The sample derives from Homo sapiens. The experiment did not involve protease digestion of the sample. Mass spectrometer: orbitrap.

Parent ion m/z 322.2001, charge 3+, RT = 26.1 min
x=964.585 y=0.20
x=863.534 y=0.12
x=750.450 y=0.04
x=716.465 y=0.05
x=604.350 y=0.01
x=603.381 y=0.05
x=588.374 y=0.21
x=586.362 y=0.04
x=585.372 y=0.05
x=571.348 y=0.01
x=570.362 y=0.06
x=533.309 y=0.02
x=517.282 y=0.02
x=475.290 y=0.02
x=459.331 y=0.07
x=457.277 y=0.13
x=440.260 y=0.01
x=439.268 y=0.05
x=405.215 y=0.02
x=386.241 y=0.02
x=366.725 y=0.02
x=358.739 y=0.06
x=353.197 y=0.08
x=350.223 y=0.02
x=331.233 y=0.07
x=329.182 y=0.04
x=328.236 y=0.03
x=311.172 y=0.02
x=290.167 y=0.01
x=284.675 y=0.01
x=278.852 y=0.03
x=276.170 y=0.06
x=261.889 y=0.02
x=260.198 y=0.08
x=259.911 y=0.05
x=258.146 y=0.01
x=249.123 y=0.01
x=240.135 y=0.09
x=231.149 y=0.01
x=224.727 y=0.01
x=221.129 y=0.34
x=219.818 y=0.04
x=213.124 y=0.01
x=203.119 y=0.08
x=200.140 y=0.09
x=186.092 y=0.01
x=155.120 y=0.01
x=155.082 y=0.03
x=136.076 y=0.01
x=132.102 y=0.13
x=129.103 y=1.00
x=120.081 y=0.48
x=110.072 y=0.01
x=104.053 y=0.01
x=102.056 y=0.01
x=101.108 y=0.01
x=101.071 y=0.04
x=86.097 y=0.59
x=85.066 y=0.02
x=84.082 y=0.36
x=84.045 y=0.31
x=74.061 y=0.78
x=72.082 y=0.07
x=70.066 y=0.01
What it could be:
1. TFKEKAKL: near certain, 99%
PTMs: none; Chemical formula: C45H77N11O12; Intensity explained: 71%; Bond coverage: 7 of 7; From protein: Peroxisomal trans-2-enoyl-CoA reductase (PECR, Q9BY49); Position in protein: 296-303; Species: Homo sapiens
Peak assignments: a1 at 74.061, imm. E-H2O at 84.045, imm. K-NH3 at 84.082, imm. L/I at 86.097, imm. K at 101.108, imm. E at 102.056, imm. F at 120.081, y1 at 132.102, KA internal at 200.140, a2 at 221.129, KE-H2O internal at 240.135, b2 at 249.123, KE internal at 258.146, y2 at 260.198, FK internal at 276.170, EKA-H2O internal at 311.172, KAK internal at 328.236, EKA internal at 329.182, y3 at 331.233, y6-NH3^2+ at 350.223, b6^2+ at 353.197, y6^2+ at 358.739, KEK internal at 386.241, FKE internal at 405.215, KEKA internal at 457.277, y4 at 459.331, FKEK internal at 533.309, y5-H2O at 570.362, y5-NH3 at 571.348, y5 at 588.374, y6 at 716.465, y7 at 863.534, prec at 964.585